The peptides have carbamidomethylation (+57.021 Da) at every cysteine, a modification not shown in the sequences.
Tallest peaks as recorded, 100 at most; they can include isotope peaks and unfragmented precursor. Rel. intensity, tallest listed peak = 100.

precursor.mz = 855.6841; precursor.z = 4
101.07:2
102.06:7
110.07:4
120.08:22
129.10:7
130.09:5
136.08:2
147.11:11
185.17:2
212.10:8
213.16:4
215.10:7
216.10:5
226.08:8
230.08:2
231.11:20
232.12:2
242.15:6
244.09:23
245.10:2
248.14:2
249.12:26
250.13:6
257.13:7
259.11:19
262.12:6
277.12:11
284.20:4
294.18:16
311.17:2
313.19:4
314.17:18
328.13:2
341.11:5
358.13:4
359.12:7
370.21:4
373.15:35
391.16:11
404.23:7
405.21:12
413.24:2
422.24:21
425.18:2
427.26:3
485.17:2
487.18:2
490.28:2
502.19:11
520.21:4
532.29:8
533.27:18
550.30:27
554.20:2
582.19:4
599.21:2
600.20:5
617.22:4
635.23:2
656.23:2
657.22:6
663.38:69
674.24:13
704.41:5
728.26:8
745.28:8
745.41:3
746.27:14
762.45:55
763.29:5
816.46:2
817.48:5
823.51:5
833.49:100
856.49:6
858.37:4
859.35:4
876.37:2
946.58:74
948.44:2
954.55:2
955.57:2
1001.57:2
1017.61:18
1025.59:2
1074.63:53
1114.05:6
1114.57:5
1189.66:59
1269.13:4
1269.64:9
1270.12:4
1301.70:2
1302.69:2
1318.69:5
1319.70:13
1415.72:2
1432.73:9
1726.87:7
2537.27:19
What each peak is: 490.28: y(4) | 704.41: y(6) +TL | 954.55: y(8) +HL | 1025.59: y(9) +A | 1726.87: y(15) | 1114.05: y(20)++ | 2537.27: y(23) +PNV | 1269.13: y(23)++ | 215.10: b(2) +VD | 314.17: b(3) +V | 413.24: b(4) +V | 101.07: imm. Q | 110.07: imm. H | 136.08: imm. Y | 1269.64: y(23)++ isotope
Peptide: VDVVLNDGAPNVGASWVHDAYSQAHLTLMALR
Conf.: strong
Intensity explained: 8%; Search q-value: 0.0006; Taxon: Homo sapiens; Residues whose order the peaks leave open: V1-D2, L5-A9, P10-V12, G13-V17, H18-Q23, H25-L26, T27-L28, M29-R32

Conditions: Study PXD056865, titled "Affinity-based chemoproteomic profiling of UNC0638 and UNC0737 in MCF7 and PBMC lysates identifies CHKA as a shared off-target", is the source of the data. Sample from Homo sapiens. Experimental condition: strain: MCF7; material: whole cell lysate; extract: affinity pull-down on immobilised UNC0965 (biotinylated UNC0638). Proteolysis: trypsin. The instrument in this experiment was Q Exactive. Processing: isotope clusters collapsed and converted to charge 1; other peaks left as measured.